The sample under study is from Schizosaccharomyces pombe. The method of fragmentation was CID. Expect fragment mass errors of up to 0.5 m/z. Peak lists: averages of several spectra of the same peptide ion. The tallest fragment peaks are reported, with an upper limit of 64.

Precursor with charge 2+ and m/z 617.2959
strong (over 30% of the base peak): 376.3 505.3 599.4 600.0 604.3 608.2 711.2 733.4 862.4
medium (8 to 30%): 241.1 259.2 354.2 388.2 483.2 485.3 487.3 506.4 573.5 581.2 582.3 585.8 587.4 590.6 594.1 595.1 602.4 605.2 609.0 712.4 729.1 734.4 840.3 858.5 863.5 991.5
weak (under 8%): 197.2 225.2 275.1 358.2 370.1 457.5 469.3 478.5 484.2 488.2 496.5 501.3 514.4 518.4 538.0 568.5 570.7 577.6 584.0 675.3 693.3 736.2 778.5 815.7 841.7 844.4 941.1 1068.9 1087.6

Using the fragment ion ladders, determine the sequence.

In neutral form, the 2+ precursor at m/z 617.2959 has a mass of 1232.577 Da.

y-ion ladder, read starting at the C-terminus, from H2O plus a proton (19.018):
y2 275.1: +256.1 = possibly K/Q + K/Q
y3 376.3: +101.2 = T
y4 505.3: +129.0 = E
y5 604.3: +99.0 = V
y6 733.4: +129.1 = E
y7 862.4: +129.0 = E
y8 991.5: +129.1 = E
What remains between the final y ion and the whole peptide (MH+)? 242.1 = possibly E + L/I, or K/Q + N (order not shown)

b ions: N-terminus first, starting mass one proton (1.007):
b? 501.3: +500.3 = unidentified residues
b? 858.5: +357.2 = unidentified residues
What is left from the last b ion to MH+ less water: 357.1 = unidentified residues

Putting the steps together: <gap 242.1>EEEVET<gap 256.1>. This is not a full sequence.

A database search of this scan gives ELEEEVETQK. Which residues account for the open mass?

EL accounts for the 242.1 gap (calc. 242.127).
QK accounts for the 256.1 gap (calc. 256.154).
Calculated mass 1232.577 Da; observed 1232.577 Da.

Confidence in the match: high, 99%
Fragment ions: 275.1 is y2, 376.3 is y3, 505.3 is y4, 604.3 is y5, 733.4 is y6, 862.4 is y7, 991.5 is y8, 496.5 is y8^2, 501.3 is b4, 858.5 is b7, 587.4 is y5-NH3, 844.4 is y7-H2O, 225.2 is b2-H2O, 354.2 is b3-H2O, 483.2 is b4-H2O, 840.3 is b7-H2O, 487.3 is y4-H2O or y8-H2O^2, 608.2 is precursor-H2O^2, 506.4 is y4 iso1, 605.2 is y5 iso1, 734.4 is y6 iso1, 863.5 is y7 iso1